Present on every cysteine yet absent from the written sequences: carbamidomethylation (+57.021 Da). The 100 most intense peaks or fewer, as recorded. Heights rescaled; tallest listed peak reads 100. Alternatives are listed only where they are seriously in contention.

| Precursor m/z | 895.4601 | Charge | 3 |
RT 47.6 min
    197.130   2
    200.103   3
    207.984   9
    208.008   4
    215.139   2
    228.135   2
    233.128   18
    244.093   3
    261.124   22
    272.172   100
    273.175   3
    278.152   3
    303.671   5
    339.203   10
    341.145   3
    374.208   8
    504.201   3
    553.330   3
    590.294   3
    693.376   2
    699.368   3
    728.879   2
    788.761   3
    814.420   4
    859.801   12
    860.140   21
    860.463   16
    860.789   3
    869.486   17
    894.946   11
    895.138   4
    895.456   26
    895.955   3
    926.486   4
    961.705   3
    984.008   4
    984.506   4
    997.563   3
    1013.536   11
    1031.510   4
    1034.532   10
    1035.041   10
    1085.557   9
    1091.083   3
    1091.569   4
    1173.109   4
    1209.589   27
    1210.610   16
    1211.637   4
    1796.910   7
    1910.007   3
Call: DGAPYITDNGNEIIDVKGLQIADPR
Conf.: 0.90
Modified residues: none | Theoretical neutral mass: 2683.3453 Da | Bonds covered: 10 of 24 | Neutral mass: 2683.358 Da
What each peak is:
215.139: int. IT
233.128: int. PY-CO
244.093: b3
261.124: int. PY
272.172: y2
273.175: y2+i
341.145: b4
374.208: int. PYI
504.201: b5
699.368: y6
814.420: y22^3
860.463: y16-H2O^2
869.486: y8
895.456: precursor^3
926.486: y17^2
984.008: y18^2
984.506: y18^2+i
997.563: y9
1034.532: y19^2
1035.041: y19^2+i
1091.083: y20^2

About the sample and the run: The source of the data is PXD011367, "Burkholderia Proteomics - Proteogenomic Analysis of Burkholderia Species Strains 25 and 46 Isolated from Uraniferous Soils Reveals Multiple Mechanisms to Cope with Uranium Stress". Sample species: Burkholderia sp. H5.7(2011). Experimental condition: strain: SRS-46; genome: SAMN08567954; material: cells; treatment: uranyl nitrate; dose: 1000 µM uranium; time: 1 day; medium: 4 M medium with 0.04% yeast extract. Proteins were proteolysed with trypsin. The peptides were measured on Q Exactive.